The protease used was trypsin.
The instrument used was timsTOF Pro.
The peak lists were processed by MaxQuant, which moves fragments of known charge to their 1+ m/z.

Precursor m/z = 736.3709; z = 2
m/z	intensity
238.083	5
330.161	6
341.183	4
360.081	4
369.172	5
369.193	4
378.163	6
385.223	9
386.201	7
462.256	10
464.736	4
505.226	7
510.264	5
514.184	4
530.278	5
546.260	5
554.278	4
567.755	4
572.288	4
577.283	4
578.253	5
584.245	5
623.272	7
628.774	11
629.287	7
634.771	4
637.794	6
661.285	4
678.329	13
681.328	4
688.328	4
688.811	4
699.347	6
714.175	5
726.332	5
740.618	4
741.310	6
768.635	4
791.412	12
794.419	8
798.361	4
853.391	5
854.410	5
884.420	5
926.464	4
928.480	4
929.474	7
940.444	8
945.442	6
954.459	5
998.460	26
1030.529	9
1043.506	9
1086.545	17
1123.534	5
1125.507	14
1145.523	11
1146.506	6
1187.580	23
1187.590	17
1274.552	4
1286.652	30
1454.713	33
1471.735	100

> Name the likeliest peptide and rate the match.
GQVTGTHLTN(deam)DISK
Estimated probability: 0.98

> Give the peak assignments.
462.26 = y4, 577.28 = y5, 678.33 = y6, 791.41 = y7, 928.48 = y8, 464.74 = y8^2, 1086.55 = y10, 1187.59 = y11, 1286.65 = y12, 386.20 = b4, 681.33 = b7, 794.42 = b8, 1125.51 = b11, 699.35 = y13-NH3^2, 369.17 = b4-NH3, 1471.74 = precursor